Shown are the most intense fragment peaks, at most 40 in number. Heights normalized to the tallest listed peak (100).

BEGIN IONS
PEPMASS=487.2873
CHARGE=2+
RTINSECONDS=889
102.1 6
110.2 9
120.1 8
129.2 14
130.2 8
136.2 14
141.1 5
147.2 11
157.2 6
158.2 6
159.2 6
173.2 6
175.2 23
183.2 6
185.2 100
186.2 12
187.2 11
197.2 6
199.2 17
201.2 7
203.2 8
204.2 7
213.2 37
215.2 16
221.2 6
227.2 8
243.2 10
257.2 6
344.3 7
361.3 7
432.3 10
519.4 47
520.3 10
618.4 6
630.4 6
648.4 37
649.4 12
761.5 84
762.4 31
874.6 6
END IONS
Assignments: 175.2 y1 +R | 361.3 y3 +SV | 432.3 y4 +A | 519.4 y5 +S | 648.4 y6 +E | 761.5 y7 +L | 874.6 y8 +I | 213.2 b2 +VI | 157.2 y1-H2O | 158.2 y1-NH3 | 257.2 y2-NH3 | 344.3 y3-NH3 | 630.4 y6-H2O | 185.2 a2 | 520.3 y5 isotope | 649.4 y6 isotope | 762.4 y7 isotope
Assignment: VILESASVR
P(correct): 99%
PTMs: none
Calculated monoisotopic mass: 972.5604 Da
Precursor error: -0.4 ppm
Bonds covered: 7 of 8
Source protein: Coatomer subunit gamma (412083, A0A7M7GMC3)
Residues: 501-509
Species: Apis mellifera
Residues the ladder does not order: S7-V8

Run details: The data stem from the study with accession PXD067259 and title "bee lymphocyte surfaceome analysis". The material is from Apis mellifera. The study maps the cell surface proteome (surfaceome) of honey bee hemocytes to catalogue proteins that mediate immune cell interactions. Hemocytes were shaved with trypsin to release surface peptides, which were analysed by shotgun proteomics alongside transcriptomics. Sample conditions: material: hemocytes; extract: cell-surface tryptic shaving peptides. Peptides were produced with trypsin as the protease. These are HCD spectra acquired on Orbitrap Exploris 240. The fragment scans are low resolution (about ±0.5 m/z).